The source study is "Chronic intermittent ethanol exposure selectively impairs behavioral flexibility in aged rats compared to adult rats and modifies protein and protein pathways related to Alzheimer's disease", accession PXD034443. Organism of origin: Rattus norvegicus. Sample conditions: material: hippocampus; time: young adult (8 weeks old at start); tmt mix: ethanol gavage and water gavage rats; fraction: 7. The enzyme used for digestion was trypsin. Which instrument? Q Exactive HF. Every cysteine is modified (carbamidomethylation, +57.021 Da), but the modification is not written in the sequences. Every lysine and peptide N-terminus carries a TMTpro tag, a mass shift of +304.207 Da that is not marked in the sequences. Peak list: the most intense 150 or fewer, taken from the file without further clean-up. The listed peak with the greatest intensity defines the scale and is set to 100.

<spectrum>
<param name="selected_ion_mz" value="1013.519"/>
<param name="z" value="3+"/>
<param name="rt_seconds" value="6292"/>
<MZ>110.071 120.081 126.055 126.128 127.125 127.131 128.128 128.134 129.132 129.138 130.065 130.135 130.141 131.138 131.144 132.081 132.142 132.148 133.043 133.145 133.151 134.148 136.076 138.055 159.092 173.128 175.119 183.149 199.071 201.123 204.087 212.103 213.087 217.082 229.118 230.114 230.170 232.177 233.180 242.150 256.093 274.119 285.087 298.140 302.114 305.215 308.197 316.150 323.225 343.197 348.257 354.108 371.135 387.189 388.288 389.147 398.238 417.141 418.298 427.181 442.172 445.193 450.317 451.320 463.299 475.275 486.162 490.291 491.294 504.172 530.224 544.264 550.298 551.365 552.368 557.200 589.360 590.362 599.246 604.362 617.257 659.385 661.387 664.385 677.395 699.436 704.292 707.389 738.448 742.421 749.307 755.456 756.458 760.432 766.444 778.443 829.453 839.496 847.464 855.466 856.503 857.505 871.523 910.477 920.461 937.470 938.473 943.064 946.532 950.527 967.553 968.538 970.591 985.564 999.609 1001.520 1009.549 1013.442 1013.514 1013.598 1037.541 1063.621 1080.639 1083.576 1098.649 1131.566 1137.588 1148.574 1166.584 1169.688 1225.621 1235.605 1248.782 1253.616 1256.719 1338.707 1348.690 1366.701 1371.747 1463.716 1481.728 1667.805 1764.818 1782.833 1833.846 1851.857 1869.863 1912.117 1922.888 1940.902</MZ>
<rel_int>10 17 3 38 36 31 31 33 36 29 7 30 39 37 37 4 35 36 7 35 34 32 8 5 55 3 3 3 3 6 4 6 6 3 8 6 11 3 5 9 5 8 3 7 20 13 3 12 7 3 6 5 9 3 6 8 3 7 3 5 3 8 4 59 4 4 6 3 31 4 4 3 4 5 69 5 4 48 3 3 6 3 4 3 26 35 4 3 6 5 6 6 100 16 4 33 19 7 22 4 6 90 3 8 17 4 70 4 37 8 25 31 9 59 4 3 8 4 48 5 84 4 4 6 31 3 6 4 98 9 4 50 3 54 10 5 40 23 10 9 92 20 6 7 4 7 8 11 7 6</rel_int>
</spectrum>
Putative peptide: WVSTCVESLDWDSAIQTGFTK, secure, 99%
Elemental formula: C124[13C]14H210N28[15N]4O42S
Theoretical neutral mass: 3037.5352 Da
Matched intensity: 85%
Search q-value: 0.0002
Measured neutral mass: 3037.535 Da
Order taken from the database: none
Fragment annotation: 451.320 = y1, 552.368 = y2, 699.436 = y3, 756.458 = y4, 857.505 = y5, 985.564 = y6, 1098.649 = y7, 1169.688 = y8, 1256.719 = y9, 1371.747 = y10, 491.294 = b1, 590.362 = b2, 677.395 = b3, 778.443 = b4, 938.473 = b5, 1037.541 = b6, 1166.584 = b7, 1253.616 = b8, 1366.701 = b9, 1481.728 = b10, 1667.805 = b11, 1782.833 = b12, 1869.863 = b13, 1940.902 = b14, 738.448 = y4-H2O, 839.496 = y5-H2O, 967.553 = y6-H2O, 968.538 = y6-NH3, 1080.639 = y7-H2O, 659.385 = b3-H2O, 760.432 = b4-H2O, 920.461 = b5-H2O, 1148.574 = b7-H2O, 1235.605 = b8-H2O, 1348.690 = b9-H2O, 1463.716 = b10-H2O, 1764.818 = b12-H2O, 1851.857 = b13-H2O, 1922.888 = b14-H2O, 463.299 = a1, 910.477 = a5, 1009.549 = a6, 1225.621 = a8, 1338.707 = a9, 1013.514 = parent 3+, 173.128 = SL-CO internal, 199.071 = ES-H2O internal, 201.123 = SL internal, 212.103 = QT-H2O internal, 217.082 = ES internal, 229.118 = VE internal, 230.114 = QT internal, 242.150 = IQ internal, 274.119 = DW-CO internal, 298.140 = VES-H2O internal, 302.114 = DW internal, 316.150 = VES internal, 343.197 = IQT internal, 371.135 = CVE-H2O internal, 387.189 = DSAI internal, 389.147 = CVE internal, 417.141 = DWD internal, 445.193 = ESLD internal, 504.172 = DWDS internal, 530.224 = LDWD internal, 120.081 = imm. F, 133.043 = imm. C(cam), 159.092 = imm. W, 305.215 = tag ion, 126.128 = reporter ion, 127.125 = reporter ion, 127.131 = reporter ion, 128.128 = reporter ion, 128.134 = reporter ion, 129.132 = reporter ion, 129.138 = reporter ion, 130.135 = reporter ion, 130.141 = reporter ion, 131.138 = reporter ion, 131.144 = reporter ion, 132.142 = reporter ion, 132.148 = reporter ion, 133.145 = reporter ion, 133.151 = reporter ion, 134.148 = reporter ion